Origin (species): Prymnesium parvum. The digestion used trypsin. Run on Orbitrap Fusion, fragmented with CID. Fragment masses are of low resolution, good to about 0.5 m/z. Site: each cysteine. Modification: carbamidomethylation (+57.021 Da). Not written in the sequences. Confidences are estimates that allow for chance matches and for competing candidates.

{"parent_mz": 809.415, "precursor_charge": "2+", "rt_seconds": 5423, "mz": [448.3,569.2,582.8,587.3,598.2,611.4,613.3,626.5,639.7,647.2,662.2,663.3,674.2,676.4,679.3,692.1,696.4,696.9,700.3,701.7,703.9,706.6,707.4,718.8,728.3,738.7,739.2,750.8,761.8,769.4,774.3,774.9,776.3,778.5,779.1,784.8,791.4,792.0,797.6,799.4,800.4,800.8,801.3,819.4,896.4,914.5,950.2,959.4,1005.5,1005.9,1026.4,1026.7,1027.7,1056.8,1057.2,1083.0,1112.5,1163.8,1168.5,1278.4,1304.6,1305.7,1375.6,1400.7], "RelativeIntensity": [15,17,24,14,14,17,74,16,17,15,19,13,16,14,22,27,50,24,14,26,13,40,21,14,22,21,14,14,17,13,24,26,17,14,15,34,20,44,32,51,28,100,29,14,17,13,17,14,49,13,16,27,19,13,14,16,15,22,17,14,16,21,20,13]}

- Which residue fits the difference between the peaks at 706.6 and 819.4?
  Measured gap 112.8 versus residue mass 113.1: a match to leucine or isoleucine (L/I).

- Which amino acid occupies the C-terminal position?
  It is lysine (K).

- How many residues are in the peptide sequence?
  It contains 14 residues.

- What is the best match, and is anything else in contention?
  LILDHNIADYMTAK
Assignment confidence: 99%

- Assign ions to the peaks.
  613.3 -> y5, 728.3 -> y6, 799.4 -> y7, 1026.4 -> y9, 696.4 -> y12++, 706.6 -> b6, 819.4 -> b7, 1005.5 -> b9, 1168.5 -> b10, 1400.7 -> b12, 800.8 -> parent-H2O++, 707.4 -> b6 iso1

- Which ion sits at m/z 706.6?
  For m/z 706.6, the assignment is b6: the first 6 residues (LILDHN), charge 1+.

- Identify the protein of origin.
  MPN domain-containing protein (AB1Y20_013004, A0AB34IJZ9), residues 1118 to 1131.

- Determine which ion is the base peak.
  Ion parent-H2O++ is the peak at m/z 800.8: the whole peptide after loss of water.

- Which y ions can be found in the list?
  y5, y6, y7, y9 and y12.